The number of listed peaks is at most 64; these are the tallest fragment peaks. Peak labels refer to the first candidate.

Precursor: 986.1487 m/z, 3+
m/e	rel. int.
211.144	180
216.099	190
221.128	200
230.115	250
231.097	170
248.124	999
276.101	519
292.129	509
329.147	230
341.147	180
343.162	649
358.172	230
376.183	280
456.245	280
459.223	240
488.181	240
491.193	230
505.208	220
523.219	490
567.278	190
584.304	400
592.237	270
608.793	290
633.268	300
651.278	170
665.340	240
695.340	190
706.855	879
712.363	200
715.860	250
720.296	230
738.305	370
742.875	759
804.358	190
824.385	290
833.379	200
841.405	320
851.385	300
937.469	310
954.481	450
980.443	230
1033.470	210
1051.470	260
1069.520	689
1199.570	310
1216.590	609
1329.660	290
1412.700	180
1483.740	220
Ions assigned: 248.124 -> y2 | 376.183 -> y3 | 523.219 -> y4 | 651.278 -> y5 | 738.305 -> y6 | 851.385 -> y7 | 980.443 -> y8 | 1051.470 -> y9 | 343.162 -> b3 | 456.245 -> b4 | 584.304 -> b5 | 712.363 -> b6 | 841.405 -> b7 | 954.481 -> b8 | 1069.520 -> b9 | 1216.590 -> b10 | 1329.660 -> b11 | 230.115 -> y2-H2O | 231.097 -> y2-NH3 | 358.172 -> y3-H2O | 459.223 -> y4-CH4SO | 505.208 -> y4-H2O | 633.268 -> y5-H2O | 720.296 -> y6-H2O | 833.379 -> y7-H2O | 1033.470 -> y9-H2O | 567.278 -> b5-NH3 | 695.340 -> b6-NH3 | 824.385 -> b7-NH3 | 937.469 -> b8-NH3 | 1199.570 -> b10-NH3 | 1412.700 -> b12-H2O | 1483.740 -> b13-H2O | 216.099 -> int. SQ | 276.101 -> int. QM(+15.99) | 292.129 -> int. YQ | 329.147 -> int. QAE | 491.193 -> int. SQM(+15.99)Q
Assignment: LDNLQQEIDFLTALYQAELSQM(+15.99)QTQ [0.99]
Mods: oxidation on M22
Elemental formula: C128H202N32O46S
Monoisotopic mass: 2955.4172 Da
Species: Homo sapiens
Precursor neutral mass: 2955.424 Da
Peptide ends: one end was not made by the enzyme
Order not fixed by the main ion series: L1-N3, T12-Q16, T24-Q25

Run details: Sample: Mus musculus. Recorded for this sample: material: brain. Peptides were produced with trypsin as the protease. The experiment used Q Exactive as its mass spectrometer.